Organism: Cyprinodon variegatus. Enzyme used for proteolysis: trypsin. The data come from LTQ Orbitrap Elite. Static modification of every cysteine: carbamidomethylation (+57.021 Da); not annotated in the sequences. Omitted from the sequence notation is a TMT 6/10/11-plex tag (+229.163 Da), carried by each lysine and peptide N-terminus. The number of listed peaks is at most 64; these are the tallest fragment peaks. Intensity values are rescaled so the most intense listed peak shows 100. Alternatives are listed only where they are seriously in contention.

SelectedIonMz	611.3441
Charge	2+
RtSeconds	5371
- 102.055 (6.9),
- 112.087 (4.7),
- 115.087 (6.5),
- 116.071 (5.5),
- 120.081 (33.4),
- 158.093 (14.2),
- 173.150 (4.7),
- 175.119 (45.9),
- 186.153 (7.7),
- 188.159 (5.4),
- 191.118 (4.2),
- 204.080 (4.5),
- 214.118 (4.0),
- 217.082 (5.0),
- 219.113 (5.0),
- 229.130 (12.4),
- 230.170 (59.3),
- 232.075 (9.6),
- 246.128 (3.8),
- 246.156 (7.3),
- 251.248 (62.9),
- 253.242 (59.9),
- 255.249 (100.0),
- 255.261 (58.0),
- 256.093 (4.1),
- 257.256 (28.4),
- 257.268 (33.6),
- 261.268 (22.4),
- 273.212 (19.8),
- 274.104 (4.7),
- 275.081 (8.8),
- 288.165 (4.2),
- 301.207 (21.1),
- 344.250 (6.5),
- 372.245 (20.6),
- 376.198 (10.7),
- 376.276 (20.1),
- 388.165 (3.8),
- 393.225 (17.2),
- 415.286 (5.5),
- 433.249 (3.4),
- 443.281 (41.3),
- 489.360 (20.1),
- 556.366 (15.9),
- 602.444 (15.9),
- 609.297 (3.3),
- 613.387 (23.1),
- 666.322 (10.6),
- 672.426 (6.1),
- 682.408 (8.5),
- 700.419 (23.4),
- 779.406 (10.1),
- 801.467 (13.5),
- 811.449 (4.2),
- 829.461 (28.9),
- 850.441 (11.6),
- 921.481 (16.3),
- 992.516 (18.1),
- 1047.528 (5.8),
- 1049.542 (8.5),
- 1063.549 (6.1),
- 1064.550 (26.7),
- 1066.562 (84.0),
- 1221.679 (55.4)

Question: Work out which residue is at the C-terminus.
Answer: R = arginine.

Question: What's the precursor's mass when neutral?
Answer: Multiplying (m/z − 1.00728) by 2 gives a neutral mass of 1220.674 Da.

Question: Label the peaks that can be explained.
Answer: y1 = 175.12; y2 = 246.16; y3 = 393.23; y5 = 609.30; y6 = 666.32; y7 = 779.41; y8 = 850.44; y9 = 921.48; b1 = 301.21; b2 = 372.25; b3 = 443.28; b4 = 556.37; b5 = 613.39; b6 = 700.42; b7 = 829.46; y1-NH3 = 158.09; y2-NH3 = 229.13; y3-NH3 = 376.20; b6-H2O = 682.41; b7-H2O = 811.45; a1 = 273.21; a2 = 344.25; a3 = 415.29; a6 = 672.43; a7 = 801.47; precursor = 1221.68; int GSE-H2O = 256.09; int GSE = 274.10; Imm-E = 102.06; Imm-R-NH3 = 112.09; Imm-F = 120.08; tag ion = 230.17

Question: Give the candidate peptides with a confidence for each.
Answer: AAALGSEFAR
Certainty: 99%
Runners-up: none found